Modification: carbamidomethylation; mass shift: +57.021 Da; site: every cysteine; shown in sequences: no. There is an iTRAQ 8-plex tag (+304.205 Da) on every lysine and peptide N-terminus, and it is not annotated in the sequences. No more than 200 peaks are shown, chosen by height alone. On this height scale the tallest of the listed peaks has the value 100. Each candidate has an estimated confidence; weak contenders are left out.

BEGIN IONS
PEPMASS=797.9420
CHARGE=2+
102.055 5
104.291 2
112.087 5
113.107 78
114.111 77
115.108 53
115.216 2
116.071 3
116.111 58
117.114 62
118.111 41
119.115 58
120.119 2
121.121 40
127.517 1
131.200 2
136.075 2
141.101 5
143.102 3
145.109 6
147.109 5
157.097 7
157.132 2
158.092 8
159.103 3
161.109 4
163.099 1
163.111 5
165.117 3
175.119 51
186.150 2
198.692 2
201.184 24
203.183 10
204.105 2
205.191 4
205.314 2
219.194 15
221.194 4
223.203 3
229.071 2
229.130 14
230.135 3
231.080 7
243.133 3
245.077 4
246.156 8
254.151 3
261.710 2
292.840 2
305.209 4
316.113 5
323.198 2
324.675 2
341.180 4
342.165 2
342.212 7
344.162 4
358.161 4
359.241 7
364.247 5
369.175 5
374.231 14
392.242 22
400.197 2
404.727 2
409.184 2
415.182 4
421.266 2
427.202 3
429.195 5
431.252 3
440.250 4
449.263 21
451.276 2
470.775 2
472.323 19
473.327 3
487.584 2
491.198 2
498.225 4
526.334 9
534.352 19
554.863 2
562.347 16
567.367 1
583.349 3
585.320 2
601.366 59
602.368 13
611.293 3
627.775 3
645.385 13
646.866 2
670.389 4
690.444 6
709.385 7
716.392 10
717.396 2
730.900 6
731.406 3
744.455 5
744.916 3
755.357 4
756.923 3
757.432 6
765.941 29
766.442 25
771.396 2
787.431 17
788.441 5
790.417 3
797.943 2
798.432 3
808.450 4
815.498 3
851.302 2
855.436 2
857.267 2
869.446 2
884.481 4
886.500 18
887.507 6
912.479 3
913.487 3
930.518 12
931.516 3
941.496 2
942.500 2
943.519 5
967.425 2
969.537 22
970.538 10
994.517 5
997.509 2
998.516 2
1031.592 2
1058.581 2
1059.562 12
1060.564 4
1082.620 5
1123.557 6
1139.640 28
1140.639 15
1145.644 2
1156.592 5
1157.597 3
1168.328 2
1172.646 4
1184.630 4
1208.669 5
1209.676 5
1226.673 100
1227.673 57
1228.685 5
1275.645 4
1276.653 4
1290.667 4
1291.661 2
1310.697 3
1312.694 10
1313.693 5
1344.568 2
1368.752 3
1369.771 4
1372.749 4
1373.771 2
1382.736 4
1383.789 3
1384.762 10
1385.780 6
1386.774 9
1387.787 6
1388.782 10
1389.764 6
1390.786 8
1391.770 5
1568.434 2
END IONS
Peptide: SGLM[Oxidation]VADEIIAR
ID confidence: very high
Close rivals: none
Molecular formula: C61[13C]7H119N18[15N]O22S
Theoretical neutral mass: 1593.8703 Da
Error: -0.5 ppm
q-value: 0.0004
Protein: Zeta-carotene desaturase, chloroplastic/chromoplastic (ZDS, B7FPC4)
Protein's organism: Phaeodactylum tricornutum
Measured neutral mass: 1593.869 Da
Stretches of unproven order: none
Labelled peaks: 102.055 is imm E | 112.087 is imm R-NH3 | 113.107 is tag reporter | 114.111 is tag reporter | 115.108 is tag reporter | 116.111 is tag reporter | 117.114 is tag reporter | 118.111 is tag reporter | 119.115 is tag reporter | 120.119 is tag reporter | 121.121 is tag reporter | 158.092 is y(1)-NH3 | 175.119 is y(1) | 229.130 is y(2)-NH3 | 230.135 is y(2)-NH3 iso1 | 246.156 is y(2) | 316.113 is internal ADE | 342.212 is y(3)-NH3 | 358.161 is internal DEI | 359.241 is y(3) | 364.247 is a(1) | 392.242 is b(1) | 415.182 is internal VADE | 421.266 is a(2) | 429.195 is internal ADEI | 431.252 is b(2)-H2O | 449.263 is b(2) | 472.323 is y(4) | 473.327 is y(4) iso1 | 534.352 is a(3) | 562.347 is b(3) | 583.349 is y(5)-H2O | 601.366 is y(5) | 602.368 is y(5) iso1 | 645.385 is b(4)-CH4SO | 709.385 is b(4) | 716.392 is y(6) | 717.396 is y(6) iso1 | 744.455 is b(5)-CH4SO | 765.941 is precursor-CH4SO++ | 766.442 is precursor-CH4SO++ iso1 | 787.431 is y(7) | 788.441 is y(7) iso1 | 797.943 is precursor++ | 808.450 is b(5) | 886.500 is y(8) | 887.507 is y(8) iso1 | 930.518 is b(7)-CH4SO | 931.516 is b(7)-CH4SO iso1 | 969.537 is y(9)-CH4SO | 970.538 is y(9)-CH4SO iso1 | 994.517 is b(7) | 1059.562 is b(8)-CH4SO | 1060.564 is b(8)-CH4SO iso1 | 1082.620 is y(10)-CH4SO | 1123.557 is b(8) | 1139.640 is y(11)-CH4SO | 1140.639 is y(11)-CH4SO iso1 | 1172.646 is b(9)-CH4SO

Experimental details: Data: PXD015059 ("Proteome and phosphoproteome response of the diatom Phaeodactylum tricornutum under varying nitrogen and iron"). Sample: Phaeodactylum tricornutum. Sample details: material: cells. Digest: trypsin. Data acquired on LTQ Orbitrap Velos.